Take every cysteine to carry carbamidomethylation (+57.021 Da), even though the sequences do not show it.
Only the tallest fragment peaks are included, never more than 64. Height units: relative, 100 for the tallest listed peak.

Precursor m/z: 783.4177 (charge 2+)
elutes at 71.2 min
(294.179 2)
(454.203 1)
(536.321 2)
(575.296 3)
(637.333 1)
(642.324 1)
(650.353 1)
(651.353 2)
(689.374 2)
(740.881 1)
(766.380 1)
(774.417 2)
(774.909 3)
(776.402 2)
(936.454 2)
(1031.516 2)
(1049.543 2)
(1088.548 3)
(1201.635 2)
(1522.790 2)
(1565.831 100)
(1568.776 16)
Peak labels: y2 = 294.179, y6 = 650.353, b5 = 575.296, b9 = 1031.516, b10 = 1088.548, b11 = 1201.635, parent-H2O++ = 774.417, parent-NH3++ = 774.909, parent = 1565.831
Call: KGFQNLLDDGIAFK, 90%
PTMs: none | Chemical formula: C72H112N18O21 | Precursor error: -2.6 ppm | Intensity explained: 77% | Source protein: Uncharacterized protein (SAMN05444388_11124, A0A1M5T826) | Residues: 117-130 | Organism: Flavobacterium johnsoniae

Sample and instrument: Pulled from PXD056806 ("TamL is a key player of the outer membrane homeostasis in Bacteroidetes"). The sample material stems from Flavobacterium johnsoniae. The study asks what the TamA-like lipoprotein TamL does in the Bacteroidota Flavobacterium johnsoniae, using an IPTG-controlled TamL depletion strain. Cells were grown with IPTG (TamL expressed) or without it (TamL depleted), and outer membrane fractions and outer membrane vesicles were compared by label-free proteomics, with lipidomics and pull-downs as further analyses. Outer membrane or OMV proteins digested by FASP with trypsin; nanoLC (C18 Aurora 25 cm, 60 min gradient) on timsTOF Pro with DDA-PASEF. Experimental condition: medium: CYE medium. The proteins were cleaved with trypsin. The experiment used timsTOF Pro as its mass spectrometer.